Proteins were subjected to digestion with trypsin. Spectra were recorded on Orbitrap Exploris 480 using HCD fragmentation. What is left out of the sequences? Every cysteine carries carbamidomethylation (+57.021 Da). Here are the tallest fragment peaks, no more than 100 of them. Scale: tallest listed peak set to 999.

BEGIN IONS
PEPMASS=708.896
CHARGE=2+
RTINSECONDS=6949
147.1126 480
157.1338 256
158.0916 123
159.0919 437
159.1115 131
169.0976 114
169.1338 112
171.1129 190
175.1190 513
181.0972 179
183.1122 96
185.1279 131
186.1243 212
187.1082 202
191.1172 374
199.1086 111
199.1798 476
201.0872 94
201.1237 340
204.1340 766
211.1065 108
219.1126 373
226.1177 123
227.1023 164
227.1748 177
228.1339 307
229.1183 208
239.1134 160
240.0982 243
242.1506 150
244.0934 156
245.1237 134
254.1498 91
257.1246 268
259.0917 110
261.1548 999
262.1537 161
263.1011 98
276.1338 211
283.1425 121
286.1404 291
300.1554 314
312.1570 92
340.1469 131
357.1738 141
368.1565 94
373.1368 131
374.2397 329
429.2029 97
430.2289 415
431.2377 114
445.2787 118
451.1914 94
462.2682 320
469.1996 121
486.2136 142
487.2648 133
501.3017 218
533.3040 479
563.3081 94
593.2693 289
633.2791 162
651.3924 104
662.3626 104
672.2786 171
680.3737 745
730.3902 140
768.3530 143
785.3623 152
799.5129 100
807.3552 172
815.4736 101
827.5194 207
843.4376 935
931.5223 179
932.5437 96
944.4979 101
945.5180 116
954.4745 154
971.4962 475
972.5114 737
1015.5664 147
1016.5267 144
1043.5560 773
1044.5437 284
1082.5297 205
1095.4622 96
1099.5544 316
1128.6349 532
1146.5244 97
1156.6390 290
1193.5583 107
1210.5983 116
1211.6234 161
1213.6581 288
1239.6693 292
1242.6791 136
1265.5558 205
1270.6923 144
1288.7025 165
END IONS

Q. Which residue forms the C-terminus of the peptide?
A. Lysine (K).

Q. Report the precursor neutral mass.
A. Subtract 1.00728 from the m/z and multiply the result by 2: 1415.777 Da.

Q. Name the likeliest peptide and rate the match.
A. DLTRPFIEALGGK
Chance of being right: 0.99

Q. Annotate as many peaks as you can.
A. y1 (147.1126), y2-18 (186.1243), y2-17 (187.1082), a2 (201.1237), y2 (204.1340), b2-18 (211.1065), LGG internal (228.1339), b2 (229.1183), ALG internal (242.1506), y3 (261.1548), b3-18 (312.1570), y4 (374.2397), y5 (445.2787), y12(2+) (651.3924), b6 (730.3902), y9 (931.5223), b8 (972.5114), b9 (1043.5560), a10 (1128.6349), b10 (1156.6390), b11 (1213.6581), a12 (1242.6791), b12 (1270.6923)

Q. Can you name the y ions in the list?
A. y1, y2, y3, y4, y5, y9 and y12.

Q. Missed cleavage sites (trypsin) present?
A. No.

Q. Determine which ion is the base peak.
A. The peak at m/z 261.1548 comes from y3, that is, the last 3 residues (GGK), charge 1+.

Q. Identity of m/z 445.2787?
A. m/z 445.2787 is y5: the last 5 residues (ALGGK), charge 1+.